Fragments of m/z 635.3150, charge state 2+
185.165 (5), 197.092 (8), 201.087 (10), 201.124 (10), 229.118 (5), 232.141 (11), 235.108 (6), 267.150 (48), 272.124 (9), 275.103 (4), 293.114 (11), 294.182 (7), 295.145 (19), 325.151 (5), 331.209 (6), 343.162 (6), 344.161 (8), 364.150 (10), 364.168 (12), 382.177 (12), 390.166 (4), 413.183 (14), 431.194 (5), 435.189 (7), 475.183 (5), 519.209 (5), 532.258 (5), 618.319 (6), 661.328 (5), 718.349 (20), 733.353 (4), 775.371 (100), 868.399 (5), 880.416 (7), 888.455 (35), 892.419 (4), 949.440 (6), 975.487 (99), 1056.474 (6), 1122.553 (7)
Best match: FFSLGGSNEVGR
Probability correct: 0.99
Modified residues: none | Elemental formula: C56H84N16O18 | Calculated monoisotopic mass: 1268.6149 Da | Precursor error: +0.4 ppm | Bond coverage: 8 of 11 | From protein: Endoribonuclease YSH1 (YSH1, Q06224) | Residues: 11-22 | Protein's organism: Saccharomyces cerevisiae | Stretches of unproven order: S7-E9, G11-R12
Fragment annotation: y8 (775.371) | y10 (975.487) | a2 (267.150) | y9 (888.455) | y7 (718.349) | b2 (295.145) | b3 (382.177) | b3-H2O (364.168) | y2 (232.141) | internal SL (201.124) | y11 (1122.553) | internal NEV (343.162) | internal FS (235.108) | y3 (331.209) | internal NEV-H2O (325.151) | y6 (661.328) | internal EV (229.118)

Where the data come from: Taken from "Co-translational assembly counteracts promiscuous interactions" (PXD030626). The sample analysed here came from Saccharomyces cerevisiae. The proteins had been digested by trypsin. Instrument | Orbitrap Fusion Lumos. Where isotope peaks gave a fragment's charge, it was converted to its singly charged m/z.